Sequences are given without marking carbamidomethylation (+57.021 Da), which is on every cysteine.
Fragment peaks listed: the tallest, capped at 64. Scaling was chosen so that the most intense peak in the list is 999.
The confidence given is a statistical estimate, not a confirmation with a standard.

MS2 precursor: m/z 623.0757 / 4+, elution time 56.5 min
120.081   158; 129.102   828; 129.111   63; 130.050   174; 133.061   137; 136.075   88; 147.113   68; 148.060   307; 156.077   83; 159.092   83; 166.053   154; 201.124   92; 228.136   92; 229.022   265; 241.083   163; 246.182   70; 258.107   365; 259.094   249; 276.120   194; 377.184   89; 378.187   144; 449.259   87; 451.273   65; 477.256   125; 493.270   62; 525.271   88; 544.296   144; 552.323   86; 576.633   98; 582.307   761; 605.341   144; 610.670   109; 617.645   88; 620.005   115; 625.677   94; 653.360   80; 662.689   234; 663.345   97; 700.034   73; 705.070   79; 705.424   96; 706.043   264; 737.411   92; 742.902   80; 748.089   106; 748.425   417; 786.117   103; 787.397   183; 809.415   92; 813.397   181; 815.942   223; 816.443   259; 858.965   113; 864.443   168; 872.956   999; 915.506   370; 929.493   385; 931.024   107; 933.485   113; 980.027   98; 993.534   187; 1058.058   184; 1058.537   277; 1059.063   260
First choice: KSGPFGSRRSSAIGIENIQEVQE
Confidence: 0.90
Other candidates: none
Modifications: none; Molecular formula: C105H173N33O37; Theoretical neutral mass: 2488.2670 Da; Intensity explained: 45%; Protein match: Rap1 GTPase-activating protein 1 (RAP1GAP, P47736); Organism: Homo sapiens; Order not fixed by the main ion series: K1-E16
Identified fragments:
120.081   158 <immonium F>; 129.102   828 <none>; 129.111   63 <none>; 130.050   174 <y1-H2O>; 133.061   137 <none>; 136.075   88 <none>; 147.113   68 <none>; 148.060   307 <y1>; 156.077   83 <none>; 159.092   83 <none>; 166.053   154 <none>; 201.124   92 <none>; 228.136   92 <internal-NI>; 229.022   265 <none>; 241.083   163 <none>; 246.182   70 <none>; 258.107   365 <y2-H2O>; 259.094   249 <y2-NH3>; 276.120   194 <y2>; 377.184   89 <none>; 378.187   144 <none>; 449.259   87 <none>; 451.273   65 <none>; 477.256   125 <none>; 493.270   62 <none>; 525.271   88 <none>; 544.296   144 <b16³⁺>; 552.323   86 <none>; 576.633   98 <none>; 582.307   761 <b17³⁺>; 605.341   144 <none>; 610.670   109 <none>; 617.645   88 <none>; 620.005   115 <b18³⁺>; 625.677   94 <none>; 653.360   80 <none>; 662.689   234 <b19³⁺>; 663.345   97 <none>; 700.034   73 <none>; 705.070   79 <none>; 705.424   96 <none>; 706.043   264 <none>; 737.411   92 <none>; 742.902   80 <b15-NH3²⁺>; 748.089   106 <none>; 748.425   417 <none>; 786.117   103 <none>; 787.397   183 <none>; 809.415   92 <none>; 813.397   181 <none>; 815.942   223 <b16²⁺>; 816.443   259 <b16²⁺ M+1>; 858.965   113 <none>; 864.443   168 <b17-NH3²⁺>; 872.956   999 <b17²⁺>; 915.506   370 <none>; 929.493   385 <b18²⁺>; 931.024   107 <none>; 933.485   113 <none>; 980.027   98 <none>; 993.534   187 <b19²⁺>; 1058.058   184 <b20²⁺>; 1058.537   277 <none>; 1059.063   260 <none>

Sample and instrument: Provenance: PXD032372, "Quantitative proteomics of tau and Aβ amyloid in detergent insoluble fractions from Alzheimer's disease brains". The specimen is from Homo sapiens. The sample: material: frontal cortex; clinical group: Alzheimer's disease. Cleaved with Lys-N. Measured on Orbitrap Eclipse (HCD).